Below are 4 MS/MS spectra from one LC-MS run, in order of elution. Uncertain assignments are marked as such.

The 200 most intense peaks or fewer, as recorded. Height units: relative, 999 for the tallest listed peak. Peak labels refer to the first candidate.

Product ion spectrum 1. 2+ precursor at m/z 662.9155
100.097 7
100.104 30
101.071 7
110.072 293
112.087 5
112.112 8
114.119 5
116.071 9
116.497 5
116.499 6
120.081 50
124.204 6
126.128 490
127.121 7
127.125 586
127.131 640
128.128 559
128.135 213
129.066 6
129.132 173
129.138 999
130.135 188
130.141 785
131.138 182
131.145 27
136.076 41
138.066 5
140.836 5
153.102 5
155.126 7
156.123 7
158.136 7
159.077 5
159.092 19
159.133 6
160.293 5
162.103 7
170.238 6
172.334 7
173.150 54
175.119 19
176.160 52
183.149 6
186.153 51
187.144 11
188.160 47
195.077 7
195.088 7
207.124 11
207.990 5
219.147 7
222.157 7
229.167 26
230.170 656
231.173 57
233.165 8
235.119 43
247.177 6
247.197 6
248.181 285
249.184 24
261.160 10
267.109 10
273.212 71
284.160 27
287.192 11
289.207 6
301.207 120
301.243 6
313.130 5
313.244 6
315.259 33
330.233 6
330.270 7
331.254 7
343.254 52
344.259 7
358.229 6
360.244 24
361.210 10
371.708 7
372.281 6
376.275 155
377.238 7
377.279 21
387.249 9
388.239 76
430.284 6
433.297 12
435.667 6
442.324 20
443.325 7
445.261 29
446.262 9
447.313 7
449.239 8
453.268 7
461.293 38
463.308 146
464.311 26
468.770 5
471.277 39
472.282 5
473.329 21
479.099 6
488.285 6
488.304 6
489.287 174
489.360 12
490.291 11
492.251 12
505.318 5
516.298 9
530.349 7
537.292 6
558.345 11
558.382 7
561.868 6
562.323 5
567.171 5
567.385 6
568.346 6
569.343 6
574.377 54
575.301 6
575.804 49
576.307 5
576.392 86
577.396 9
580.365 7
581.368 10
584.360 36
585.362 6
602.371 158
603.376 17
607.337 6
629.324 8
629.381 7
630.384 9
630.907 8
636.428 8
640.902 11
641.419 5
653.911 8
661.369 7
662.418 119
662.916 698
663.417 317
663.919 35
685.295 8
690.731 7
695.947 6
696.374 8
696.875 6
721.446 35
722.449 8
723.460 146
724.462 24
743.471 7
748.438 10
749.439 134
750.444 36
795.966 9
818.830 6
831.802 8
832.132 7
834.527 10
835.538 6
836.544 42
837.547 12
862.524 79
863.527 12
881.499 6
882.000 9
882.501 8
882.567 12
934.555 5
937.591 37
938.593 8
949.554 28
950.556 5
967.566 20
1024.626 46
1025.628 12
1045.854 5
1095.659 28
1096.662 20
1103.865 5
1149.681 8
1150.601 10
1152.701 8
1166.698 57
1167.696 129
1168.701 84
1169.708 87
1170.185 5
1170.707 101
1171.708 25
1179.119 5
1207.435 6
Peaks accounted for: 376.275 -> y1 +K(tmt); 463.308 -> y2 +S; 576.392 -> y3 +L; 723.460 -> y4 +F; 836.544 -> y5 +I; 937.591 -> y6 +T; 1024.626 -> y7 +S; 301.207 -> b1 +(tmt)-A; 388.239 -> b2 +S; 489.287 -> b3 +T; 602.371 -> b4 +I; 749.439 -> b5 +F; 862.524 -> b6 +L; 949.554 -> b7 +S; 558.382 -> y3-H2O; 471.277 -> b3-H2O; 584.360 -> b4-H2O; 273.212 -> a1; 360.244 -> a2; 461.293 -> a3; 574.377 -> a4; 721.446 -> a5; 834.527 -> a6; 653.911 -> precursor-H2O++; 662.916 -> precursor++; 449.239 -> internal-STIF; 120.081 -> F immonium; 230.170 -> whole tag; 126.128 -> reporter; 127.121 -> reporter; 127.125 -> reporter; 127.131 -> reporter; 128.128 -> reporter; 128.135 -> reporter; 129.132 -> reporter; 129.138 -> reporter; 130.135 -> reporter; 130.141 -> reporter; 131.138 -> reporter; 131.145 -> reporter; 231.173 -> whole tag M+1; 377.279 -> y1 M+1; 464.311 -> y2 M+1; 472.282 -> b3-H2O M+1; 490.291 -> b3 M+1; 577.396 -> y3 M+1; 585.362 -> b4-H2O M+1; 603.376 -> b4 M+1; 663.417 -> precursor++ M+1; 663.919 -> precursor++ M+2; 722.449 -> a5 M+1; 724.462 -> y4 M+1; 750.444 -> b5 M+1; 837.547 -> y5 M+1; 863.527 -> b6 M+1; 938.593 -> y6 M+1; 950.556 -> b7 M+1; 1025.628 -> y7 M+1
Putative peptide: (tmt)-ASTIFLSK(tmt) (confidence 99%)

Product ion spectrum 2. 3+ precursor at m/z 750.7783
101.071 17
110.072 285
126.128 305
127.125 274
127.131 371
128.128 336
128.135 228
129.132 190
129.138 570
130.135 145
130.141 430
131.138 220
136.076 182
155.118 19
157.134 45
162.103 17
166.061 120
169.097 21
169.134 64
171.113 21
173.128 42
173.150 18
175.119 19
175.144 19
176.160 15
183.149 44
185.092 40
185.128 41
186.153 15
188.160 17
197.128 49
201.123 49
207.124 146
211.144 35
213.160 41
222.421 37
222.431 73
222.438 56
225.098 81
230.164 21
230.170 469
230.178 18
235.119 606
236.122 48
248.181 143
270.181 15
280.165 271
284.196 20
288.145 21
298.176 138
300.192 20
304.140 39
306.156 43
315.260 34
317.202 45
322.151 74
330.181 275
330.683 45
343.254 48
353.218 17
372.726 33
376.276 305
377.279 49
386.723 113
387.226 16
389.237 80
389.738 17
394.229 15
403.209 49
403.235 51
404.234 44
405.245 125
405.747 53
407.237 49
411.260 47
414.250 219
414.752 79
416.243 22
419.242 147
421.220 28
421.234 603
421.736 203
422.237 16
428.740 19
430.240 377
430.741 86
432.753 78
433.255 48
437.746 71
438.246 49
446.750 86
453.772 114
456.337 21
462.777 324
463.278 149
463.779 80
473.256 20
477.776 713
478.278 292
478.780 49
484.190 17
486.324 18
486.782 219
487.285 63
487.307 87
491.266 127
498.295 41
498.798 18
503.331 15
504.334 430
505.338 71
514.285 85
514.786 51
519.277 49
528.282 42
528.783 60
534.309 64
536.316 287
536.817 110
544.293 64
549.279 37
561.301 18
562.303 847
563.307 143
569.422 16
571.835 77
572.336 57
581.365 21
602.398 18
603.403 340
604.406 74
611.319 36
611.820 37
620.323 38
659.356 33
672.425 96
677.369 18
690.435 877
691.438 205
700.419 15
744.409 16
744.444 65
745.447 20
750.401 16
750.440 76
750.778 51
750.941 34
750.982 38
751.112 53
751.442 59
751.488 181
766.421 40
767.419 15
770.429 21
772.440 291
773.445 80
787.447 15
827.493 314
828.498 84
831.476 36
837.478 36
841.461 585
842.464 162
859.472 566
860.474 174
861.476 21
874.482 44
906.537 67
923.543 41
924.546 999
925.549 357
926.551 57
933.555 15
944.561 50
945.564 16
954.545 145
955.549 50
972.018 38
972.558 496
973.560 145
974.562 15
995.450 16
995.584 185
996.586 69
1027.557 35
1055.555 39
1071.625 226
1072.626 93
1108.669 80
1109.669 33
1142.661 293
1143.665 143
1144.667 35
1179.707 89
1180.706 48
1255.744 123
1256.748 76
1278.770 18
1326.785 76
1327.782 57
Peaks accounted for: 376.276 -> y1 +K(tmt); 504.334 -> y2 +Q; 603.403 -> y3 +V; 690.435 -> y4 +S; 827.493 -> y5 +H; 414.250 -> y5++; 924.546 -> y6 +P; 462.777 -> y6++; 995.584 -> y7 +A; 498.295 -> y7++; 1108.669 -> y8 +L; 1179.707 -> y9 +A; 1278.770 -> y10 +V; 317.202 -> b1 +(tmt)-S; 491.266 -> b3 +SS; 562.303 -> b4 +A; 659.356 -> b5 +P; 772.440 -> b6 +L; 859.472 -> b7 +S; 972.558 -> b8 +L; 1071.625 -> b9 +V; 1142.661 -> b10 +A; 1255.744 -> b11 +L; 1326.785 -> b12 +A; 486.324 -> y2-H2O; 487.307 -> y2-NH3; 672.425 -> y4-H2O; 405.245 -> y5-H2O++; 906.537 -> y6-H2O; 453.772 -> y6-H2O++; 473.256 -> b3-H2O; 544.293 -> b4-H2O; 841.461 -> b7-H2O; 954.545 -> b8-H2O; 534.309 -> a4; 744.444 -> a6; 831.476 -> a7; 944.561 -> a8; 750.778 -> precursor+++; 157.134 -> internal-AL-CO; 169.097 -> internal-AP; 171.113 -> internal-VA; 173.128 -> internal-LS-CO; 183.149 -> internal-PL-CO; 185.128 -> internal-AL; 201.123 -> internal-LS; 207.124 -> internal-PH-CO; 211.144 -> internal-PL; 213.160 -> internal-LV; 225.098 -> internal-HS; 235.119 -> internal-PH; 280.165 -> internal-PLS-H2O; 284.196 -> internal-LVA; 298.176 -> internal-PLS; 300.192 -> internal-SLV; 304.140 -> internal-PHS-H2O; 306.156 -> internal-APH; 322.151 -> internal-PHS; 353.218 -> internal-ALAP; 411.260 -> internal-PLSL; 419.242 -> internal-LAPH; 421.220 -> internal-PHSV; 549.279 -> internal-PHSVQ; 581.365 -> internal-PLSLVA; 101.071 -> Q immonium; 110.072 -> H immonium; 230.170 -> whole tag; 126.128 -> reporter; 127.125 -> reporter; 127.131 -> reporter; 128.128 -> reporter; 128.135 -> reporter; 129.132 -> reporter; 129.138 -> reporter; 130.135 -> reporter; 130.141 -> reporter; 131.138 -> reporter; 236.122 -> internal-PH M+1; 377.279 -> y1 M+1; 405.747 -> y5-H2O++ M+1; 414.752 -> y5++ M+1; 463.278 -> y6++ M+1; 463.779 -> y6++ M+2; 498.798 -> y7++ M+1; 505.338 -> y2 M+1; 563.307 -> b4 M+1; 604.406 -> y3 M+1; 691.438 -> y4 M+1; 745.447 -> a6 M+1; 751.112 -> precursor+++ M+1; 751.442 -> precursor+++ M+2; 773.445 -> b6 M+1; 828.498 -> y5 M+1; 842.464 -> b7-H2O M+1; 860.474 -> b7 M+1; 861.476 -> b7 M+2; 925.549 -> y6 M+1; 926.551 -> y6 M+2; 945.564 -> a8 M+1; 955.549 -> b8-H2O M+1; 973.560 -> b8 M+1; 974.562 -> b8 M+2; 996.586 -> y7 M+1; 1072.626 -> b9 M+1; 1109.669 -> y8 M+1; 1143.665 -> b10 M+1; 1144.667 -> b10 M+2; 1180.706 -> y9 M+1; 1256.748 -> b11 M+1; 1327.782 -> b12 M+1
Putative peptide: (tmt)-SSSAPLSLVALAPHSVQK(tmt) (confidence 99%)

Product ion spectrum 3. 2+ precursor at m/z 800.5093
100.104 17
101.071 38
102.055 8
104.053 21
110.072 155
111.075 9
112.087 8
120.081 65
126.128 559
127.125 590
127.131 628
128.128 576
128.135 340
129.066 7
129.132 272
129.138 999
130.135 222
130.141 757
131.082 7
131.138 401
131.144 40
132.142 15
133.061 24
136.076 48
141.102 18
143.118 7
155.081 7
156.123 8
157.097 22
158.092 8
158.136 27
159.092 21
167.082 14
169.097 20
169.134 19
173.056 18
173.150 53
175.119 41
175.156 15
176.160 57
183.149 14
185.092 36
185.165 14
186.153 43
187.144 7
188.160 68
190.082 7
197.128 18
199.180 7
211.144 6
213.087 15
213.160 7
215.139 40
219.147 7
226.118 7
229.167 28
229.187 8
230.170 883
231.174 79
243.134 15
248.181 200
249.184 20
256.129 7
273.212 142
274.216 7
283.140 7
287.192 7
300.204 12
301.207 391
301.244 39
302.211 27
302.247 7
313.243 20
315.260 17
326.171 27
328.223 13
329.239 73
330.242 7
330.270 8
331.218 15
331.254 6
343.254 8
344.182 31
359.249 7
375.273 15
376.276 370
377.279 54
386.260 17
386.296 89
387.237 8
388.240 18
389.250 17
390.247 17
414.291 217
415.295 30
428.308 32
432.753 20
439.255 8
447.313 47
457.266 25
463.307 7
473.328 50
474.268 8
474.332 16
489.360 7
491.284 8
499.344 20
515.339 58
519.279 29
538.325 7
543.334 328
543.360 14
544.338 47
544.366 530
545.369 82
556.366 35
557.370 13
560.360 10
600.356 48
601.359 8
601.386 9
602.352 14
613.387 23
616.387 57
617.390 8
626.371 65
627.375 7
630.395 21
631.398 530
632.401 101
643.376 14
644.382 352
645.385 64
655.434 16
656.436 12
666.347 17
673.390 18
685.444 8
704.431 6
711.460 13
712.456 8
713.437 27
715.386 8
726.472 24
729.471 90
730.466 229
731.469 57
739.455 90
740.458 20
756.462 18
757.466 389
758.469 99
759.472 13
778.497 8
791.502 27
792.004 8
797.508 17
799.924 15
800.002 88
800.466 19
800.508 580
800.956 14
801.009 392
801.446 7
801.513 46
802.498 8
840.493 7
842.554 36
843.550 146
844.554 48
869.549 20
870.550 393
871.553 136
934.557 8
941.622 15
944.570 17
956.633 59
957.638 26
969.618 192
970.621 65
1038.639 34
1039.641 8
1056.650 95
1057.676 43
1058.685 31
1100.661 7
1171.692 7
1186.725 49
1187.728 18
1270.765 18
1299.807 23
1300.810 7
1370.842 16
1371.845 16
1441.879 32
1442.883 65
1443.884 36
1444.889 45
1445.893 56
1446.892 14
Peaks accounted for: 376.276 -> y1 +K(tmt); 447.313 -> y2 +A; 544.366 -> y3 +P; 631.398 -> y4 +S; 730.466 -> y5 +V; 843.550 -> y6 +L; 956.633 -> y7 +L; 1057.676 -> y8 +T; 1186.725 -> y9 +E; 1299.807 -> y10 +I; 301.207 -> b1 +(tmt)-A; 414.291 -> b2 +I; 543.334 -> b3 +E; 644.382 -> b4 +T; 757.466 -> b5 +L; 870.550 -> b6 +L; 969.618 -> b7 +V; 1056.650 -> b8 +S; 359.249 -> y1-NH3; 613.387 -> y4-H2O; 713.437 -> y5-NH3; 626.371 -> b4-H2O; 739.455 -> b5-H2O; 1038.639 -> b8-H2O; 273.212 -> a1; 386.296 -> a2; 515.339 -> a3; 616.387 -> a4; 729.471 -> a5; 842.554 -> a6; 941.622 -> a7; 791.502 -> precursor-H2O++; 800.508 -> precursor++; 141.102 -> internal-PA-CO; 157.097 -> internal-SP-CO; 167.082 -> internal-SP-H2O; 169.097 -> internal-PA; 185.092 -> internal-SP; 185.165 -> internal-LV-CO; 187.144 -> internal-TL-CO; 197.128 -> internal-TL-H2O; 213.160 -> internal-LV; 215.139 -> internal-TL; 243.134 -> internal-IE; 256.129 -> internal-SPA; 326.171 -> internal-IET-H2O; 328.223 -> internal-TLL; 344.182 -> internal-IET; 457.266 -> internal-IETL; 102.055 -> E immonium; 230.170 -> whole tag; 126.128 -> reporter; 127.125 -> reporter; 127.131 -> reporter; 128.128 -> reporter; 128.135 -> reporter; 129.132 -> reporter; 129.138 -> reporter; 130.135 -> reporter; 130.141 -> reporter; 131.138 -> reporter; 131.144 -> reporter; 132.142 -> reporter M+1; 231.174 -> whole tag M+1; 274.216 -> a1 M+1; 302.211 -> b1 M+1; 377.279 -> y1 M+1; 415.295 -> b2 M+1; 544.338 -> b3 M+1; 545.369 -> y3 M+1; 617.390 -> a4 M+1; 627.375 -> b4-H2O M+1; 632.401 -> y4 M+1; 645.385 -> b4 M+1; 731.469 -> y5 M+1; 740.458 -> b5-H2O M+1; 758.469 -> b5 M+1; 759.472 -> b5 M+2; 792.004 -> precursor-H2O++ M+1; 801.009 -> precursor++ M+1; 801.513 -> precursor++ M+2; 844.554 -> y6 M+1; 871.553 -> b6 M+1; 957.638 -> y7 M+1; 970.621 -> b7 M+1; 1039.641 -> b8-H2O M+1; 1058.685 -> y8 M+1; 1187.728 -> y9 M+1; 1300.810 -> y10 M+1
Putative peptide: (tmt)-AIETLLVSPAK(tmt) (confidence 99%)

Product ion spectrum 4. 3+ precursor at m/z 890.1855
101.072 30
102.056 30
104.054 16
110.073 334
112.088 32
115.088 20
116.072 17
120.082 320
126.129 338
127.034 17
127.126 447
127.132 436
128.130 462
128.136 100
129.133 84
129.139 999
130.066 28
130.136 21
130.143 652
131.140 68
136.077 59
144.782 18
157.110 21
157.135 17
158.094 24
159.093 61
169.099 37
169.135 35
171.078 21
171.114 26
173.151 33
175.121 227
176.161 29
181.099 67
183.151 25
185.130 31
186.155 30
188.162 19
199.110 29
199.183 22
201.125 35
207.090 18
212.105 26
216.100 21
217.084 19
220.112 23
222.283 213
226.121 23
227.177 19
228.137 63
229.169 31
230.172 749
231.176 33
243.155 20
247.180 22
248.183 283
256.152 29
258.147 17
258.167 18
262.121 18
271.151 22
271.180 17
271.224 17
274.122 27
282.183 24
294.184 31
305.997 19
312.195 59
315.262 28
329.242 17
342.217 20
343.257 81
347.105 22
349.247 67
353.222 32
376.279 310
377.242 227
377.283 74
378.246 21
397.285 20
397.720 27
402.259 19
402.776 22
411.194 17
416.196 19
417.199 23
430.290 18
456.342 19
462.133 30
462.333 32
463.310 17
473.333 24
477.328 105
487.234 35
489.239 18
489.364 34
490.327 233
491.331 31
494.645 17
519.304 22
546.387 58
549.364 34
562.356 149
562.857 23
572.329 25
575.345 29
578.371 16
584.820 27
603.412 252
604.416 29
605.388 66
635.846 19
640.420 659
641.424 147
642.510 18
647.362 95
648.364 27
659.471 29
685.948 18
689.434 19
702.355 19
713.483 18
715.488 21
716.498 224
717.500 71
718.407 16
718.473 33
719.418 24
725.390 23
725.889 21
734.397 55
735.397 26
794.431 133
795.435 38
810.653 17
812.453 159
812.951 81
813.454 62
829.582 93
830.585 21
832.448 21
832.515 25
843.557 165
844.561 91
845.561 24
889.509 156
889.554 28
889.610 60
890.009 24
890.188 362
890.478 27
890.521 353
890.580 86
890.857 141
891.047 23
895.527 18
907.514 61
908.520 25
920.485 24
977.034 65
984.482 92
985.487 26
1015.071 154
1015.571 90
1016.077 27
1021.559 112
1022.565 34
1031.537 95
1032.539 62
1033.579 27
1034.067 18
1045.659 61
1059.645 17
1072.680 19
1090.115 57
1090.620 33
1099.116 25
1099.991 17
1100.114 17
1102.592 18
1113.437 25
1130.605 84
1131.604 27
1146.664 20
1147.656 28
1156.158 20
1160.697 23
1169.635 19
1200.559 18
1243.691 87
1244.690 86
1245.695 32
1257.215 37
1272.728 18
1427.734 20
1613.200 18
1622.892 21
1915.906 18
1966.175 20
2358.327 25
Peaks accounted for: 175.121 -> y1 +R; 640.420 -> y6; 562.356 -> y10++; 719.418 -> y13++ +AQD; 812.453 -> y15++ +GE; 920.485 -> y17++ +TD; 977.034 -> y18++ +I; 1033.579 -> y19++ +L; 1090.115 -> y20++ +I; 1146.664 -> y21++ +L; 377.242 -> b1 +(tmt)-F; 490.327 -> b2 +L; 603.412 -> b3 +I; 716.498 -> b4 +L; 829.582 -> b5 +I; 1045.659 -> b7 +TD; 1015.071 -> b16++; 1099.116 -> b18++ +PA; 157.110 -> y1-H2O; 158.094 -> y1-NH3; 271.180 -> y2-NH3; 342.217 -> y3-NH3; 349.247 -> a1; 462.333 -> a2; 890.188 -> precursor+++; 282.183 -> internal-PAI; 353.222 -> internal-PAIA; 101.072 -> Q immonium; 102.056 -> E immonium; 112.088 -> R-NH3 immonium; 120.082 -> F immonium; 230.172 -> whole tag; 126.129 -> reporter; 127.126 -> reporter; 127.132 -> reporter; 128.130 -> reporter; 128.136 -> reporter; 129.133 -> reporter; 129.139 -> reporter; 130.136 -> reporter; 130.143 -> reporter; 131.140 -> reporter; 231.176 -> whole tag M+1; 378.246 -> b1 M+1; 491.331 -> b2 M+1; 562.857 -> y10++ M+1; 604.416 -> b3 M+1; 641.424 -> y6 M+1; 717.500 -> b4 M+1; 812.951 -> y15++ M+1; 813.454 -> y15++ M+2; 830.585 -> b5 M+1; 890.521 -> precursor+++ M+1; 890.857 -> precursor+++ M+2; 1015.571 -> b16++ M+1; 1016.077 -> b16++ M+2; 1090.620 -> y20++ M+1
Putative peptide: (tmt)-FLILITDGEAQDIVRDPAIALR (confidence 45%); or (tmt)-FLILITDGEAQDIVRDPALALR (confidence 45%)

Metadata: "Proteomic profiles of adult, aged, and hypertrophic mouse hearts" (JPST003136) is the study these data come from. Sample source (organism): Mus musculus. The study examines how protein isoform usage in the mouse heart changes with age and with isoproterenol-induced pathological hypertrophy, compared with the fetal gene program. Adult and aged mice of both sexes received saline or isoproterenol by osmotic pump for 7 or 14 days. Left ventricle proteomes were multiplexed with TMT 10-plex. Sample conditions: strain: C57BL/6J; material: heart left ventricle. Digestion enzyme: trypsin. Acquisition: HCD on Q Exactive.